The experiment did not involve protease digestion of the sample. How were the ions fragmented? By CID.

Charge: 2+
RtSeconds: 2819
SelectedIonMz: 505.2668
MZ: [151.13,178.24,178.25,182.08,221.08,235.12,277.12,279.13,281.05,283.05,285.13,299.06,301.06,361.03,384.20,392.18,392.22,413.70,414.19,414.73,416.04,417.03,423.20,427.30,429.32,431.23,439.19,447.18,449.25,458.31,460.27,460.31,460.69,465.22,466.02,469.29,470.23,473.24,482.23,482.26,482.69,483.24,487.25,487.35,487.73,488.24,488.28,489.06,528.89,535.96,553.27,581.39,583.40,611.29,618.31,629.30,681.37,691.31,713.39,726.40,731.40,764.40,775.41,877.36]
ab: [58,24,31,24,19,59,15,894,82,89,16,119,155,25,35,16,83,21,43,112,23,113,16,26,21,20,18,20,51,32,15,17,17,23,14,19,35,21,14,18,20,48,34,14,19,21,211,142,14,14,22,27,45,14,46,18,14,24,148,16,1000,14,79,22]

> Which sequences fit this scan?
- HPHFVIPY - 99%

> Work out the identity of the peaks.
182.08 (y1), 279.13 (y2), 392.22 (y3), 775.41 (y6), 235.12 (b2), 618.31 (b5), 731.40 (b6), 414.73 (b7^2), 713.39 (b6-H2O), 285.13 (int HF), 384.20 (int HFV)

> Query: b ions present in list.
b2, b5, b6 and b7.

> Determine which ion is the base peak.
What appears at m/z 731.40 is b6, namely the first 6 residues (HPHFVI), charge 1+.

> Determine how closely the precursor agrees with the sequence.
Theory gives m/z 505.2663; the error is then +0.9 ppm.

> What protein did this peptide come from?
Amyloid-beta precursor protein (APP, P05067), residues 108 to 115.